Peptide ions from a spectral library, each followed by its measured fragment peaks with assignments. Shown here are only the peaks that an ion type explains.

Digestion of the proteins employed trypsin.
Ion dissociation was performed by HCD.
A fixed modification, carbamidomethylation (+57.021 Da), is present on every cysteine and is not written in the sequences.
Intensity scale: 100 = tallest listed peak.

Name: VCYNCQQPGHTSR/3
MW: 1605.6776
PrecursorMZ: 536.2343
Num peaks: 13
133.043 15 Imm-C(cam)
136.076 31 Imm-Y
175.120 13 y_1
232.113 11 a_2
260.107 17 b_2
327.668 9 y_6++
363.199 9 y_3
438.145 12 internal CYN
557.286 10 y_5
592.771 14 y_10++
654.333 100 y_6
765.375 10 y_7-NH3
782.394 11 y_7
Confidence: almost certain

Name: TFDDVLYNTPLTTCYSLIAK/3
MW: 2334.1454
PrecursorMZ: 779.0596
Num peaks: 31
183.150 30 internal PL-CO
197.129 9 internal LT-H2O
201.123 12 y_2-NH3
211.145 20 internal PL
215.140 11 internal LT
216.099 12 internal NT
218.150 24 y_2
221.129 100 a_2
249.123 32 b_2
251.103 9 internal YS
278.114 12 internal YN
294.183 9 internal TPL-H2O
312.192 13 internal TPL
328.187 11 internal DVL
330.131 26 internal DDV
331.234 13 y_3
378.130 15 internal FDD
443.214 13 internal DDVL
479.177 18 b_4
531.350 12 y_5
560.239 12 b_5-H2O
578.253 13 b_5
633.843 10 y_11++
673.321 12 b_6-H2O
691.330 9 b_6
694.416 17 y_6
854.443 26 y_7
955.490 23 y_8
1056.544 32 y_9
1169.618 12 y_10
1266.682 36 y_11
Confidence: almost certain